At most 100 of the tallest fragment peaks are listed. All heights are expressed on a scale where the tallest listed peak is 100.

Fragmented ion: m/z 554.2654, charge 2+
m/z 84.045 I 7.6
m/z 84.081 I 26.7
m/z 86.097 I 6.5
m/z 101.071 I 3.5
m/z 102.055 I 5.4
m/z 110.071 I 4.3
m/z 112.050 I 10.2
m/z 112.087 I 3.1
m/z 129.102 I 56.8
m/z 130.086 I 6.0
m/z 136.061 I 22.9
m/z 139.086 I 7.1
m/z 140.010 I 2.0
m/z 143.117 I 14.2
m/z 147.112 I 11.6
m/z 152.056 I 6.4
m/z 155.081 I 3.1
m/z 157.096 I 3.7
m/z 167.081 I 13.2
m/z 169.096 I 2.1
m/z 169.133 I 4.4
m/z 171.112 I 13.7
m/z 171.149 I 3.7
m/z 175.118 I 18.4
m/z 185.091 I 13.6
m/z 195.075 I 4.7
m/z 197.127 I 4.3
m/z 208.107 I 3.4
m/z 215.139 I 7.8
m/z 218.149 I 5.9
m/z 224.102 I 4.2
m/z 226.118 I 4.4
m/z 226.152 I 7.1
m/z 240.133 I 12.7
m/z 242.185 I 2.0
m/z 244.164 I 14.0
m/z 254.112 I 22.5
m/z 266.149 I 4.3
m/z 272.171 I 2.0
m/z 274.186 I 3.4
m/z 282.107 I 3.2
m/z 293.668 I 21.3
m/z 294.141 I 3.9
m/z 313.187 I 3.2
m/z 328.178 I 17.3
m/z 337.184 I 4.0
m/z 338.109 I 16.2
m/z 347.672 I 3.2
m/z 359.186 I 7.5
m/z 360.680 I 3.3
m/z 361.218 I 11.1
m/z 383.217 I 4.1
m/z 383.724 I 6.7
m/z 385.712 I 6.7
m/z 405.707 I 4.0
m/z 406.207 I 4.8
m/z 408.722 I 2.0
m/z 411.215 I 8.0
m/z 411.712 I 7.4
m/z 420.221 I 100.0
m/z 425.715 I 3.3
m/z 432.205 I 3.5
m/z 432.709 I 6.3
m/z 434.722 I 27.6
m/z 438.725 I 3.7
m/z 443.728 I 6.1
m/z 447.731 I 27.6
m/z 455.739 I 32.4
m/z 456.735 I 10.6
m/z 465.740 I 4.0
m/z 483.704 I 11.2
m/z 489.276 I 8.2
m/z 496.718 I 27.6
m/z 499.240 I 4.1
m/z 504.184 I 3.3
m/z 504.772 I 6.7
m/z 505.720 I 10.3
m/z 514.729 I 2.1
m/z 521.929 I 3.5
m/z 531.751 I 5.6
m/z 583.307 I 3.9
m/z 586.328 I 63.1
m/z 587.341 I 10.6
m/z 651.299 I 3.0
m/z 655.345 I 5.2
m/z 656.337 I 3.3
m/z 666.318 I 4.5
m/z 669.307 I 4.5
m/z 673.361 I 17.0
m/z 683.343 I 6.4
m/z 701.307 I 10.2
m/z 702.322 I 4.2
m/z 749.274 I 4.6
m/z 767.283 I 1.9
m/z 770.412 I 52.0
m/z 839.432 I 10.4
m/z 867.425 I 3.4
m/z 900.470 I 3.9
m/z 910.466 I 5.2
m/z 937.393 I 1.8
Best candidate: VAS[Phospho]PSPQSVR - 99%
Molecular formula: C43H75N14O18P
Matched intensity: 47%
Protein: Serine/arginine repetitive matrix protein 1 (SRRM1, F7FWH8)
Protein's organism: Macaca mulatta
Precursor neutral mass: 1106.516 Da
Order not shown by the fragments: V1-A2
Annotated peaks: 84.045 -> imm(Q-NH3) | 101.071 -> imm(Q) | 112.087 -> imm(R-NH3) | 143.117 -> a2 | 157.096 -> internal PS-CO | 167.081 -> internal PS-H2O | 171.112 -> b2 | 175.118 -> y1 | 185.091 -> internal PS | 226.118 -> internal PQ | 240.133 -> b3-H3PO4 | 274.186 -> y2 | 293.668 -> y5++ | 328.178 -> y6-H2O++ | 337.184 -> y6++ | 338.109 -> b3 | 361.218 -> y3 | 385.712 -> y7++ | 420.221 -> y8-H3PO4++ | 455.739 -> y9-H3PO4++ | 489.276 -> y4 | 504.184 -> b5-H2O | 586.328 -> y5 | 655.345 -> y6-H2O | 656.337 -> y6-NH3 | 673.361 -> y6 | 770.412 -> y7 | 839.432 -> y8-H3PO4 | 910.466 -> y9-H3PO4

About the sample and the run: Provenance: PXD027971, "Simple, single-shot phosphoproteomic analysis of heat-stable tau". The study covers Macaca mulatta and Rattus norvegicus. Conditions of this sample: material: dorsolateral prefrontal cortex; time: 25.3 years of age; age group: aged; extract: heat-stable fraction, TiO2 phosphopeptide enrichment. The sample was digested using trypsin. Spectrometer: Q Exactive.